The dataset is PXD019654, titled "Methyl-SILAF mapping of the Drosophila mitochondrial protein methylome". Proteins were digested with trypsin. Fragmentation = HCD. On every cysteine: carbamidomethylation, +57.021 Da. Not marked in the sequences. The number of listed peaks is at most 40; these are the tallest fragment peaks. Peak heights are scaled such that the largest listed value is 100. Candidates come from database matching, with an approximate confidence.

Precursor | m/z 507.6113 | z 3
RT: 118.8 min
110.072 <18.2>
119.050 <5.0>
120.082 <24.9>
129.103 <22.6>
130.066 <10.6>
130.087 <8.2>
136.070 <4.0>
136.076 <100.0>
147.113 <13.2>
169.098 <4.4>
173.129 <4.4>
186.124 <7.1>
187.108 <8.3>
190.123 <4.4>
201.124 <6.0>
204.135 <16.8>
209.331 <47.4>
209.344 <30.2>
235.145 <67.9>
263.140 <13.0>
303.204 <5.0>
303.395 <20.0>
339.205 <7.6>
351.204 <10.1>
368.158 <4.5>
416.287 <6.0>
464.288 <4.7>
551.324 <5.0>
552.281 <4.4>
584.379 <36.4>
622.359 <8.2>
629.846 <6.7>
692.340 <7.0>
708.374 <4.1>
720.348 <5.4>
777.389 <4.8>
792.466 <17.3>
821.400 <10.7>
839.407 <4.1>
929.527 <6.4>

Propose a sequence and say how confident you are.
YVVTEHGIASLFGK (very strong)

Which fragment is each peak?
147.11: y(1) | 204.14: y(2) | 351.20: y(3) | 464.29: y(4) | 551.32: y(5) | 622.36: y(6) | 792.47: y(8) | 929.53: y(9) | 629.85: y(12)^2+ | 263.14: b(2) | 129.10: y(1)-18 | 130.09: y(1)-17 | 186.12: y(2)-18 | 187.11: y(2)-17 | 235.15: a(2) | 173.13: internal VT-28 | 201.12: internal VT | 368.16: internal TEH | 110.07: imm H | 120.08: imm F | 136.08: imm Y